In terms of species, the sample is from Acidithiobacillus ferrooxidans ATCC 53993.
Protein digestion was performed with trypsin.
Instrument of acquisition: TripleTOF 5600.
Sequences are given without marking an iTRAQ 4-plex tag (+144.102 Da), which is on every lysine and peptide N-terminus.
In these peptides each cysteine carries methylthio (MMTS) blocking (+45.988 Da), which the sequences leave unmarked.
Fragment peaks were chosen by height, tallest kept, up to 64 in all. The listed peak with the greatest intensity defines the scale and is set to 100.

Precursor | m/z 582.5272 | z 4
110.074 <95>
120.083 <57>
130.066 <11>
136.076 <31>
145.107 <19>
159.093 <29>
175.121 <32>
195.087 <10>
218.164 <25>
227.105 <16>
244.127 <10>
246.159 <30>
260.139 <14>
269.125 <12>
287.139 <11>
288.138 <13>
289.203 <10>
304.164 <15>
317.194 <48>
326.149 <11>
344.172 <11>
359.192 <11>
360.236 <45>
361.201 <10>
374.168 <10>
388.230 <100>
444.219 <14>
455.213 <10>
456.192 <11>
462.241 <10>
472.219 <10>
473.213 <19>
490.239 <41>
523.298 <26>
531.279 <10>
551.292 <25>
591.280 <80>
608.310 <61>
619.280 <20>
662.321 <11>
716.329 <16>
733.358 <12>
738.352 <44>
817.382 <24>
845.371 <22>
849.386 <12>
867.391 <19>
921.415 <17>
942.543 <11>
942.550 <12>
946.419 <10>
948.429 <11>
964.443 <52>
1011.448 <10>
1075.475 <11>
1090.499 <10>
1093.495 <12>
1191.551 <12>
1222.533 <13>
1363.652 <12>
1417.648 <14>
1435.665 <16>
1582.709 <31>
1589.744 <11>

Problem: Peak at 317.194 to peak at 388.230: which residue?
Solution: Here the gap is 71.036, a match for alanine (A) with its residue mass of 71.037.

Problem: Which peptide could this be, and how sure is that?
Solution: TAAYGHFGREEPEFTWER
Conf.: 0.99

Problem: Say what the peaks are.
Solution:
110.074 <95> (immonium H)
120.083 <57> (immonium F)
130.066 <11> (none)
136.076 <31> (immonium Y)
145.107 <19> (whole tag)
159.093 <29> (immonium W)
175.121 <32> (y1)
195.087 <10> (int. GH)
218.164 <25> (a1)
227.105 <16> (none)
244.127 <10> (none)
246.159 <30> (b1)
260.139 <14> (none)
269.125 <12> (none)
287.139 <11> (y2-NH3)
288.138 <13> (none)
289.203 <10> (a2)
304.164 <15> (y2)
317.194 <48> (b2)
326.149 <11> (none)
344.172 <11> (none)
359.192 <11> (none)
360.236 <45> (a3)
361.201 <10> (none)
374.168 <10> (int. PEF)
388.230 <100> (b3)
444.219 <14> (none)
455.213 <10> (b11³⁺)
456.192 <11> (none)
462.241 <10> (none)
472.219 <10> (none)
473.213 <19> (y3-NH3)
490.239 <41> (y3)
523.298 <26> (a4)
531.279 <10> (none)
551.292 <25> (b4)
591.280 <80> (y4)
608.310 <61> (b5)
619.280 <20> (none)
662.321 <11> (none)
716.329 <16> (none)
733.358 <12> (none)
738.352 <44> (y5)
817.382 <24> (none)
845.371 <22> (none)
849.386 <12> (y6-H2O)
867.391 <19> (y6)
921.415 <17> (none)
942.543 <11> (none)
942.550 <12> (none)
946.419 <10> (none)
948.429 <11> (none)
964.443 <52> (y7)
1011.448 <10> (none)
1075.475 <11> (y8-H2O)
1090.499 <10> (none)
1093.495 <12> (y8)
1191.551 <12> (none)
1222.533 <13> (y9)
1363.652 <12> (b11)
1417.648 <14> (y11-H2O)
1435.665 <16> (y11)
1582.709 <31> (y12)
1589.744 <11> (b13)